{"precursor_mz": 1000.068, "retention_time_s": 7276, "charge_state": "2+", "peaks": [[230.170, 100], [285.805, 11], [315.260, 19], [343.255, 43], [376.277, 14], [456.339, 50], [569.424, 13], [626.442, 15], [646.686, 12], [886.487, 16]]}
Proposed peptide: [+229.1629]-IIIGMDVAASEFFK[+229.1629] (90%)
Modifications: a TMT 6/10/11-plex tag on the N-terminus and a TMT 6/10/11-plex tag on K14
Elemental formula: C88[13C]8H153N17[15N]2O24S
Protein: Beta-enolase isoform X1 (eno3, A0AC58IJ50)
Protein's organism: Danio rerio
Stretches of unproven order: M5-A9, S10-F13
Peak identities:
- 230.170: cleaved tag
- 315.260: a1
- 343.255: b1
- 376.277: y1
- 456.339: b2
- 569.424: b3
- 626.442: b4
- 886.487: y5

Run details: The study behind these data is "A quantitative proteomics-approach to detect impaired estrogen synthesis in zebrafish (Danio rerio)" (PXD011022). The sample was obtained from Danio rerio. Proteins were digested with trypsin. Instrument | Q Exactive.